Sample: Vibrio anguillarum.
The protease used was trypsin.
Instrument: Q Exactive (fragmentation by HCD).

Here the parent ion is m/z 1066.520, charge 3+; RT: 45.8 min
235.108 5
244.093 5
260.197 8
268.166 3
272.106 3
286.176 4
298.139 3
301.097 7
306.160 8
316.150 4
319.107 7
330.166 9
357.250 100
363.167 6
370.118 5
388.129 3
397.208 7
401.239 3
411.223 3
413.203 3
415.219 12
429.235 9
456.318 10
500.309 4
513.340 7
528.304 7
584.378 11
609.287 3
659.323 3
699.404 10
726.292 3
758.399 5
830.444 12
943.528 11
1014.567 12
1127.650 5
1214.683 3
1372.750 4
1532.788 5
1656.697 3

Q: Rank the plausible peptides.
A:
* VVSEITESNGSSSMASVC[Carbamidomethyl]GTSLALMDAGVPIK, probability 99%

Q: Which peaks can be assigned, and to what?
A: [(244.093, "internal-DAG"), (260.197, "y2+"), (268.166, "b3-H2O+"), (286.176, "b3+"), (298.139, "internal-VSE-H2O"), (301.097, "internal-C[Carbamidomethyl]GT-H2O"), (316.150, "internal-VSE"), (319.107, "internal-C[Carbamidomethyl]GT"), (330.166, "internal-SEI"), (357.250, "y3+"), (397.208, "b4-H2O+"), (415.219, "b4+"), (429.235, "internal-VSEI"), (456.318, "y4+"), (500.309, "a5+"), (513.340, "y5+"), (528.304, "b5+"), (584.378, "y6+"), (699.404, "y7+"), (758.399, "b7+"), (830.444, "y8+"), (943.528, "y9+"), (1014.567, "y10+"), (1127.650, "y11+"), (1214.683, "y12+"), (1372.750, "y14+"), (1532.788, "y15+")]